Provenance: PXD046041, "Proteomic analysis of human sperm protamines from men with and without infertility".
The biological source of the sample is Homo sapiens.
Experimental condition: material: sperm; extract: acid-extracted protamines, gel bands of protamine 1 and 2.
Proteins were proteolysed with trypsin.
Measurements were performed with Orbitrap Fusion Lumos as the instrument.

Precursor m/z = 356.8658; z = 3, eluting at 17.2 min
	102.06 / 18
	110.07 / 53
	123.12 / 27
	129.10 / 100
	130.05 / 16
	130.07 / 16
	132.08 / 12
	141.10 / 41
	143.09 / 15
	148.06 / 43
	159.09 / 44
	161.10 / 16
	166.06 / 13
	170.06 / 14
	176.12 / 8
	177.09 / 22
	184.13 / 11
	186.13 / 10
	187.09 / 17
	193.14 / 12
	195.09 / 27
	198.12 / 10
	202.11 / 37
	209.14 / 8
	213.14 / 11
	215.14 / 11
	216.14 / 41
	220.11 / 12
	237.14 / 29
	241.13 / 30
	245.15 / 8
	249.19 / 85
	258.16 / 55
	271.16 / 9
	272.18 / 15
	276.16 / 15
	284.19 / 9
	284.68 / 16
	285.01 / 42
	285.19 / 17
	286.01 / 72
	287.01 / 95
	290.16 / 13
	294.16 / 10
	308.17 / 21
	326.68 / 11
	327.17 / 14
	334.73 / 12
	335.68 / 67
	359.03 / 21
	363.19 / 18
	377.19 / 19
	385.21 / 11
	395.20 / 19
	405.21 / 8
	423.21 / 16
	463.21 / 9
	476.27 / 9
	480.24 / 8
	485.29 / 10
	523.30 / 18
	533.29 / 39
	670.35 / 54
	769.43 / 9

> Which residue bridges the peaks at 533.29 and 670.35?
Peak-to-peak difference 137.06; matches histidine (H), residue mass 137.06.

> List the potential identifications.
- LWVHGLSKE (very strong)

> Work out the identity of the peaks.
148.06	y1
276.16	y2
363.19	y3
476.27	y4
533.29	y5
670.35	y6
335.68	y6(2+)
769.43	y7
385.21	y7(2+)
130.05	y1-H2O
326.68	y6-H2O(2+)
327.17	y6-NH3(2+)
272.18	a2
294.16	internal-VHG
308.17	internal-HGL
395.20	internal-HGLS
423.21	internal-WVH
480.24	internal-WVHG
102.06	imm(E)
110.07	imm(H)
159.09	imm(W)